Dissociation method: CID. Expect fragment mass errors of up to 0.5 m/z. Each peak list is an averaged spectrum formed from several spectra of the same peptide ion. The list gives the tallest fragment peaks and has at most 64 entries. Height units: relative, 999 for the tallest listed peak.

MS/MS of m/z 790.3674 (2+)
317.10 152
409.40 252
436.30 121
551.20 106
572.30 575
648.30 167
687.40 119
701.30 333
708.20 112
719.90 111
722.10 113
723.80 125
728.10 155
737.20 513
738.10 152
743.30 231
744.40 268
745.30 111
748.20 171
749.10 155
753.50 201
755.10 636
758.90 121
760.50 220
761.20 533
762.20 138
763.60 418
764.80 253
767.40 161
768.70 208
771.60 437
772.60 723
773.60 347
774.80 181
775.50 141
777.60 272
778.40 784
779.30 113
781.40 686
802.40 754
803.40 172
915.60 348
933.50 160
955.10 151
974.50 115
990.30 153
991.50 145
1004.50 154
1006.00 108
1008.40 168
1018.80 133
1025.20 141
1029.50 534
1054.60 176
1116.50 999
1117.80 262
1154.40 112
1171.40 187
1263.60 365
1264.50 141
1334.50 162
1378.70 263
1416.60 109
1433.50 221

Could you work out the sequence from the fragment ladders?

For the precursor at m/z 790.3674 in charge state 2+, the neutral mass is 1578.720 Da.

In the y series, reading runs from the C-terminus and begins at water plus a proton (19.018):
y? 572.30: +553.28 = a stretch that the mass alone does not identify
y? 701.30: +129.00 = E
y? 802.40: +101.10 = T
y? 915.60: +113.20 = L/I
y? 1029.50: +113.90 = N
y? 1116.50: +87.00 = S
y? 1263.60: +147.10 = F
y? 1378.70: +115.10 = D
Subtracting the last y ion from MH+: 201.03 = a gap that fits N + S (order open)

b-ion series, N-terminus onward, starting at 1.007 (a proton):
b? 317.10: +316.09 = a stretch that the mass alone does not identify
b? 551.20: +234.10 = a stretch that the mass alone does not identify
b? 778.40: +227.20 = a gap that fits A + R, or K/Q + V, or L/I + N (order open)
b? 1008.40: +230.00 = a gap that fits D + D, or E + T, or M + V (order open)
b? 1171.40: +163.00 = Y
b? 1334.50: +163.10 = Y
b? 1433.50: +99.00 = V
Difference between MH+ less water and the last b ion: 128.22 = K/Q

Result: <201.03>DFSNLTEYYV(K/Q), incomplete where a mass is shown. Mass does not tell L from I, so L stands for either.

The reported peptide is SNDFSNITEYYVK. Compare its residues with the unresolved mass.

Gap 201.03 -> SN (201.075)
Its calculated mass is 1578.720 Da, and the precursor gives 1578.720.

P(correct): 99%
Fragment ions: b3+ (317.10); b5+ (551.20); y4+ (572.30); b6-NH3+ (648.30); y5+ (701.30); b7+ (778.40); b7+ iso1 (779.30); precursor-H2O++ (781.40); y6+ (802.40); y6+ iso1 (803.40); y7+ (915.60); b9+ (1008.40); y8+ (1029.50); y9+ (1116.50); b10-NH3+ (1154.40); b10+ (1171.40); y10+ (1263.60); y10+ iso1 (1264.50); b11+ (1334.50); y11+ (1378.70); b12-NH3+ (1416.60); b12+ (1433.50)